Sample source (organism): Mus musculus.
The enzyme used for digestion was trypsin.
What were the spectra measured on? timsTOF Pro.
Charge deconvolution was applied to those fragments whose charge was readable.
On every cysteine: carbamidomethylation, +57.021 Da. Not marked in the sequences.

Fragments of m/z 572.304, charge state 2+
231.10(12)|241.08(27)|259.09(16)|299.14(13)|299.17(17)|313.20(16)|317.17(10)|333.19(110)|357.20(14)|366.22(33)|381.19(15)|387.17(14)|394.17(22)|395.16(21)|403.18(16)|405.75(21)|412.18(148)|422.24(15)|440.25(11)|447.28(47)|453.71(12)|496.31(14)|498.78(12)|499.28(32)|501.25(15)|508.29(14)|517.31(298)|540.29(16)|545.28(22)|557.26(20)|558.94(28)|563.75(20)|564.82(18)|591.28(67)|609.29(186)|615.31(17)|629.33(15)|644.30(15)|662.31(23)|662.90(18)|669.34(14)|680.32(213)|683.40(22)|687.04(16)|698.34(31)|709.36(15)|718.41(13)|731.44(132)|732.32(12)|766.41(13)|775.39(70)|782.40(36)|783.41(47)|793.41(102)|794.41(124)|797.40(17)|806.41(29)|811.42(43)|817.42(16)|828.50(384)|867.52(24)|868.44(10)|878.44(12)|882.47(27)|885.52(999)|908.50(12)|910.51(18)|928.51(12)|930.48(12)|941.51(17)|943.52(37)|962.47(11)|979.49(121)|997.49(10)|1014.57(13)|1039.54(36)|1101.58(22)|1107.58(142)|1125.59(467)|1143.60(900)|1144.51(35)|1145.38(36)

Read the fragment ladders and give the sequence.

Precursor m/z = 572.304, charge = 2+, neutral mass = 1142.593 Da.

With water plus a proton (19.018) as the starting point, the y ladder from the C-terminus reads:
y2 333.19: +314.17 = a gap that fits K + W (order open)
y4 517.31: +184.12 = a gap that fits A + L/I (order open)
y? 731.44: +214.13 = a gap that fits L/I + T (order open)
y? 828.50: +97.06 = P
y? 885.52: +57.02 = G
y? 1014.57: +129.05 = E
From the end of the y ladder to the whole peptide (MH+): 129.03 = E

b series | from N-terminus | start H+ (1.007):
b2 259.09: +258.08 = a mass that would fit E + E
b? 698.34: +439.25 = a stretch of undetermined residues
b? 811.42: +113.08 = L/I
b? 997.49: +186.07 = W
Beyond the last b ion, up to the whole peptide (MH+, less water): 128.10 = K

Joining the ladders at b 698.34 and y 517.31: 71.04 = A

From these steps alone: EEGP<gap 214.13>ALWK. Mass does not tell L from I, so L stands for either.

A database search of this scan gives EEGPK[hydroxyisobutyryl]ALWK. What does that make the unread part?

214.13 Da is K[hydroxyisobutyryl], whose residues add up to 214.132.
The peptide's calculated mass is 1142.597 Da.

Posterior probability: 0.90
Peak annotations: y2 (333.19), y4 (517.31), y5 (731.44), y5^2 (366.22), y6 (828.50), y7 (885.52), y8 (1014.57), b2 (259.09), b6 (698.34), b7 (811.42), b8 (997.49), y8-H2O^2 (498.78), y8-NH3^2 (499.28), b2-H2O (241.08), b4-H2O (395.16), b5-H2O (609.29), b6-H2O (680.32), b7-H2O (793.41), b8-H2O (979.49), a2 (231.10), p (1143.60)